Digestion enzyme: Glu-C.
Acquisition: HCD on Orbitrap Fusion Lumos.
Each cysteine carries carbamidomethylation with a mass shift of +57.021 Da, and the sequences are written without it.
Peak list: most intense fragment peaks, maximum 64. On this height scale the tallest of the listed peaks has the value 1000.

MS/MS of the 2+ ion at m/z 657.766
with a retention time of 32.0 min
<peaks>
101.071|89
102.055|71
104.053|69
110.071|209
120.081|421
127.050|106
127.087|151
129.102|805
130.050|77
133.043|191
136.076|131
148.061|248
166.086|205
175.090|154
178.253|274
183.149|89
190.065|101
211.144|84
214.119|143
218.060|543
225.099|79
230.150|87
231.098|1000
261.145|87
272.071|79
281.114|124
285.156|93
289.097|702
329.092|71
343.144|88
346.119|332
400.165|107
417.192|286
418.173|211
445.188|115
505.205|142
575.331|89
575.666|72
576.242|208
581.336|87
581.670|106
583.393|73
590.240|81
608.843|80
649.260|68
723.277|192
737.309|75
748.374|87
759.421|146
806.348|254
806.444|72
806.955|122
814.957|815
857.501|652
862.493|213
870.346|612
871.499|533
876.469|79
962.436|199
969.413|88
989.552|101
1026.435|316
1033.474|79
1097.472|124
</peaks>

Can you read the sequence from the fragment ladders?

Precursor (2+) at m/z 657.766: neutral mass 1313.517 Da.

From a start of water plus a proton (19.018), the y ions read from the C-terminal end:
y2 281.114: +262.096 = maybe D + F, or M + M; order not shown
y3 418.173: +137.059 = H
y4 505.205: +87.032 = S
y5 576.242: +71.037 = A
y6 723.277: +147.035 = M(+15.99)
y7 870.346: +147.069 = F
y8 969.413: +99.067 = V
y9 1026.435: +57.022 = G
y10 1097.472: +71.037 = A
MH+ - last y ion: 217.05 = maybe C(+57.02) + G; order not shown

Series: b; read from: N-terminus; start: a proton (1.007):
b2 218.060: +217.053 = maybe C(+57.02) + G; order not shown
b3 289.097: +71.037 = A
b4 346.119: +57.022 = G
b5 445.188: +99.069 = V

Combined: <217.053>AGVFM(ox)ASH<262.096>. These steps give only the mass of each gap.

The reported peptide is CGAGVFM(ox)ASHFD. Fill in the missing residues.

Gap 217.053 -> C(cam)G (217.052)
Gap 262.096 -> FD (262.095)
Calculated mass 1313.517 Da; observed 1313.517 Da.

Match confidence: 0.99
Fragment assignments: 289.097 = b3+; 870.346 = y7+; 218.060 = b2+; 120.081 = immonium F; 346.119 = b4+; 1026.435 = y9+; 417.192 = a5+; 806.348 = y7-CH4SO+; 418.173 = y3+; 110.071 = immonium H; 576.242 = y5+; 962.436 = y9-CH4SO+; 723.277 = y6+; 133.043 = a1+; 505.205 = y4+; 281.114 = y2+; 1097.472 = y10+; 445.188 = b5+; 400.165 = y3-H2O+; 190.065 = a2+; 285.156 = int GAGV; 969.413 = y8+; 1033.474 = y10-CH4SO+; 104.053 = immonium M